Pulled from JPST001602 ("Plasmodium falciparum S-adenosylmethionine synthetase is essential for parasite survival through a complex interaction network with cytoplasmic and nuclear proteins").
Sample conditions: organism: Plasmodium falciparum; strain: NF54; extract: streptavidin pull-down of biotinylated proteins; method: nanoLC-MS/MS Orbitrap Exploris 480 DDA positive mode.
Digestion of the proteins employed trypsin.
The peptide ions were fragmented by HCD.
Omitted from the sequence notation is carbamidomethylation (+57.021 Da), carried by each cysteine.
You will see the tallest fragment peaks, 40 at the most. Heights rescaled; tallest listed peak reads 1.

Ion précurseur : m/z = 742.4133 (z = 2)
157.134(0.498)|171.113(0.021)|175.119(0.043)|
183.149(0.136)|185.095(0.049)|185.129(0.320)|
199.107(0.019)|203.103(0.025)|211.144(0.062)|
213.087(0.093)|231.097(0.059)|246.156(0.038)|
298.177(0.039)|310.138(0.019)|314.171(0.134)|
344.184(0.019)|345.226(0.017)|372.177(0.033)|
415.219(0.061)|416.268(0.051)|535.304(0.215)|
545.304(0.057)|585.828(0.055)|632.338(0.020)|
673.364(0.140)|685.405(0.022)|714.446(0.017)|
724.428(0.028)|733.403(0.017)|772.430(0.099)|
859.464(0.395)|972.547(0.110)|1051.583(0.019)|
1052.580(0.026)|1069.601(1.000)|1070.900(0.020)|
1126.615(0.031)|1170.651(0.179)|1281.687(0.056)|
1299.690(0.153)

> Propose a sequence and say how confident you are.
AIETPISVQEAVAR
Match probability: 99%

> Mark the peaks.
157.134 -> a2, 171.113 -> internal AV, 175.119 -> y1, 183.149 -> internal PI-CO, 185.129 -> b2, 199.107 -> internal TP, 203.103 -> internal ET-CO, 211.144 -> internal PI, 213.087 -> internal ET-H2O, 231.097 -> internal ET, 246.156 -> y2, 298.177 -> internal PIS, 314.171 -> b3, 344.184 -> internal IET, 345.226 -> y3, 415.219 -> b4, 535.304 -> y10++, 545.304 -> y5, 585.828 -> y11++, 673.364 -> y6, 733.403 -> precursor-H2O++, 772.430 -> y7, 859.464 -> y8, 972.547 -> y9, 1051.583 -> y10-H2O, 1052.580 -> y10-NH3, 1069.601 -> y10, 1170.651 -> y11, 1281.687 -> y12-H2O, 1299.690 -> y12

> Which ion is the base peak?
m/z 1069.601 is labelled y10, which refers to the last 10 residues (PISVQEAVAR), charge 1+.

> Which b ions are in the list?
b2, b3 and b4.

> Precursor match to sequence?
Theory gives m/z 742.4094; the error is then +5.3 ppm.

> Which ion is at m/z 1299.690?
The identity of the m/z 1299.690 peak is y12: the last 12 residues (ETPISVQEAVAR), charge 1+.